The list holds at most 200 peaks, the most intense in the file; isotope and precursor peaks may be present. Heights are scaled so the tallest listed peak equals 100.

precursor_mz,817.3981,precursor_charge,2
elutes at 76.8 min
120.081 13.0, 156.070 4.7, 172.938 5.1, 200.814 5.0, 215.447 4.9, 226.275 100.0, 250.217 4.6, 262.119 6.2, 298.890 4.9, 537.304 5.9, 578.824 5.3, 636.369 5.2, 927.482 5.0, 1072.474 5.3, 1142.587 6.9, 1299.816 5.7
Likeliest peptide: FNTENTYQVFVGSK (high)
Modifications: none
Formula: C74H108N18O24
Calculated monoisotopic mass: 1632.7784 Da
Precursor error: +2.0 ppm
Matched intensity: 22%
Bonds covered: 5 of 13
From protein: ZN622/Rei1/Reh1 zinc finger C2H2-type domain-containing protein (CHLRE_17g716400v5, A0A2K3CPY6)
Residues: 89-102
Neutral mass: 1632.782 Da
Order not fixed by the main ion series: F1-N2, T3-E4, N5-T6, Y7-Q8, F10-K14
What each peak is:
ion	m/z
imm. F	120.081
b2	262.119
y5	537.304
y6	636.369
y8	927.482
y10	1142.587

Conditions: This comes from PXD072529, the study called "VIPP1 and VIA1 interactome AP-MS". The study covers Synechocystis sp. PCC 6803 and Chlamydomonas reinhardtii. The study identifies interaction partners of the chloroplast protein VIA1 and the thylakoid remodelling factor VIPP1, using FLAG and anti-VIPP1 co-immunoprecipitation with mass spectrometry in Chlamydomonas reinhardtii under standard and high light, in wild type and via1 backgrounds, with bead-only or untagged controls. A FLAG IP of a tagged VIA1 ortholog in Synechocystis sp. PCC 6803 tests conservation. Digitonin lysis, anti-VIPP1 (Protein A Dynabeads) or anti-FLAG M2 immunoprecipitation, SDS-PAGE, in-gel reduction, alkylation and trypsin digestion; nano-LC C18 with Orbitrap Exploris 480 FAIMS DDA or Orbitrap Astral DIA. Sample details: extract: co-immunoprecipitation eluate, in-gel trypsin digest. Proteolysis was carried out with trypsin. These are HCD spectra.